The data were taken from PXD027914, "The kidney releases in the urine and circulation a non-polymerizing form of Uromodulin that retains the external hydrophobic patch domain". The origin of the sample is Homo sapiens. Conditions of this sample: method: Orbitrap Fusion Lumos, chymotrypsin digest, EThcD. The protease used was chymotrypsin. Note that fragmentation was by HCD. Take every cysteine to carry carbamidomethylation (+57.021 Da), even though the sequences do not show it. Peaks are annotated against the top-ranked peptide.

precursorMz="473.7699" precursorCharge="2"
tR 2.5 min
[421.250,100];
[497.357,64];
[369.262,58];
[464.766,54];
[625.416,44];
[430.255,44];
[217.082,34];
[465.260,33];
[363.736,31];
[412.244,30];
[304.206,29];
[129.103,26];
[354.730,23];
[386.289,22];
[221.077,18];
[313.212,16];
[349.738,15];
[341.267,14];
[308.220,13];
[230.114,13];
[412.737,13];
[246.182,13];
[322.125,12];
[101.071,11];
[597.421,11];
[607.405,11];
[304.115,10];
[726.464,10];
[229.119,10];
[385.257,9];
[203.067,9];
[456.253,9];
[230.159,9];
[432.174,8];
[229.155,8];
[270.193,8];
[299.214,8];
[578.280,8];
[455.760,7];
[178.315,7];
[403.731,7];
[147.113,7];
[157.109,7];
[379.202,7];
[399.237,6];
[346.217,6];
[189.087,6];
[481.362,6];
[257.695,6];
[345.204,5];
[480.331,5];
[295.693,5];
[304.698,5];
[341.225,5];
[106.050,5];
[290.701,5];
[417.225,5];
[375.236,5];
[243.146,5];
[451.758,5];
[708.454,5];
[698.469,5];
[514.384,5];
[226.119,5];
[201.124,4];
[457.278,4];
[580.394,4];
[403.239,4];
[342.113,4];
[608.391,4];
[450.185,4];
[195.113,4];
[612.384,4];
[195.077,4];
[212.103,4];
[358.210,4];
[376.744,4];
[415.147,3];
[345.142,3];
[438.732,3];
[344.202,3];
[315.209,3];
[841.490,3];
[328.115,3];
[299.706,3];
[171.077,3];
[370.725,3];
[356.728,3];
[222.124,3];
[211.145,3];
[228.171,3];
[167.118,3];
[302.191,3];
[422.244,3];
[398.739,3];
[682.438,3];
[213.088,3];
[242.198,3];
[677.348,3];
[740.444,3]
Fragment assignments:
ion	m/z
Imm-Q	101.071
y1	106.050
internal TD-CO	189.087
y2-H2O	203.067
internal QT-H2O	212.103
internal TD	217.082
y2	221.077
internal VK	228.171
internal QT	230.114
a2	242.198
b2	270.193
y3-H2O	304.115
b5-H2O^2	304.206
b5-NH3^2	304.698
b5^2	313.212
y3	322.125
a3	341.267
internal QTD	345.142
b6-H2O^2	354.730
internal KQT	358.210
b6^2	363.736
b3	369.262
b7-H2O^2	412.244
b7-NH3^2	412.737
b7^2	421.250
y4-H2O	432.174
y4	450.185
internal VKQT	457.278
precursor-H2O^2	464.766
precursor-NH3^2	465.260
b4-NH3	480.331
b4	497.357
y5	578.280
a5	597.421
b5-H2O	607.405
b5-NH3	608.391
b5	625.416
y6	677.348
a6	698.469
b6-H2O	708.454
b6	726.464
b7	841.490
Proposed sequence: RLVKQTDS
Probability: 99%
Elemental formula: C39H71N13O14
Theoretical neutral mass: 945.5243 Da
Precursor error: +1.0 ppm
Explained intensity: 66%
Bonds covered: 6 of 7
Source protein: Dipeptidase 1 (DPEP1, P16444)
Protein positions: 254-261
Peptide ends: one end was not made by the enzyme
Order taken from the database: R1-L2